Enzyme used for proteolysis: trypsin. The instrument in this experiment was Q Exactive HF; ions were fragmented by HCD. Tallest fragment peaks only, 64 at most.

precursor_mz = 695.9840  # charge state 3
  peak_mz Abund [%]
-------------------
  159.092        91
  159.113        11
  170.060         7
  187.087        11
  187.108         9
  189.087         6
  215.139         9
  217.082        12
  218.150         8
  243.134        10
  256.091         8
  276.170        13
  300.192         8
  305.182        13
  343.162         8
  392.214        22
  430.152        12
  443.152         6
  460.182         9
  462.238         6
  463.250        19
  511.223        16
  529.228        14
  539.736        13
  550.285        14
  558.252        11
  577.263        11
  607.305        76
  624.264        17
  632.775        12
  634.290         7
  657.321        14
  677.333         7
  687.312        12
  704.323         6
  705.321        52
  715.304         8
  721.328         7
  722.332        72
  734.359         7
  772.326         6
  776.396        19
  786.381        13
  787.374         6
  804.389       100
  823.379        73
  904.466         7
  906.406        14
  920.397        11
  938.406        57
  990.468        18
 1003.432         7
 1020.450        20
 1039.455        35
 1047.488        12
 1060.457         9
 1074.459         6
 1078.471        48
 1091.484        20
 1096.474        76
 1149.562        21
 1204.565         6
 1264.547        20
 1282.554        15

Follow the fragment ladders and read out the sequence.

A precursor at m/z 695.9840 with charge 3+ means a neutral mass of 2084.930 Da.

From the C-terminus, the y series, with water plus one proton (19.018) as its origin:
y2 218.150: +199.132 = possibly A + K (order not shown)
y3 305.182: +87.032 = S
y4 392.214: +87.032 = S
y5 463.250: +71.036 = A
y6 550.285: +87.035 = S
y7 607.305: +57.020 = G
y8 722.332: +115.027 = D
y9 823.379: +101.047 = T
y10 938.406: +115.027 = D
y11 1039.455: +101.049 = T
y12 1096.474: +57.019 = G
y13 1282.554: +186.080 = W
Last y -> MH+ (whole peptide): 803.38 = residues left unassigned

b series, read from the N-terminus, starting from a proton (1.007):
b2 276.170: +275.163 = possibly F + K (order not shown)
b? 462.238: +186.068 = possibly W, or A + D, or E + G (order not shown)
b? 577.263: +115.025 = D
b? 705.321: +128.058 = possibly Q, or A + G (order not shown)
b? 804.389: +99.068 = V
b? 990.468: +186.079 = W
b? 1047.488: +57.020 = G

From these steps alone: {275.163}{186.068}D{128.058}VWGTDTDGSASS{199.132}.

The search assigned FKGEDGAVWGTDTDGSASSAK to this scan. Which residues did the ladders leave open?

The gap of 275.163 is FK, calculated 275.163.
The gap of 186.068 is GE, calculated 186.064.
The gap of 128.058 is GA, calculated 128.059.
The gap of 199.132 is AK, calculated 199.132.
Total: 2084.929 Da calculated, 2084.930 Da from the precursor.

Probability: 0.99
Peak identities: [(218.150, "y2"), (305.182, "y3"), (392.214, "y4"), (463.250, "y5"), (550.285, "y6"), (607.305, "y7"), (722.332, "y8"), (823.379, "y9"), (938.406, "y10"), (1039.455, "y11"), (1096.474, "y12"), (1282.554, "y13"), (276.170, "b2"), (462.238, "b4"), (577.263, "b5"), (705.321, "b7"), (804.389, "b8"), (990.468, "b9"), (1047.488, "b10"), (704.323, "y8-18"), (920.397, "y10-18"), (511.223, "y11-18^2+"), (1078.471, "y12-18"), (539.736, "y12-18^2+"), (1264.547, "y13-18"), (632.775, "y13-18^2+"), (687.312, "b7-18"), (786.381, "b8-18"), (776.396, "a8"), (189.087, "internal-TD-28"), (217.082, "internal-TD"), (343.162, "internal-DGAV"), (460.182, "internal-WGTD"), (159.092, "W immonium")]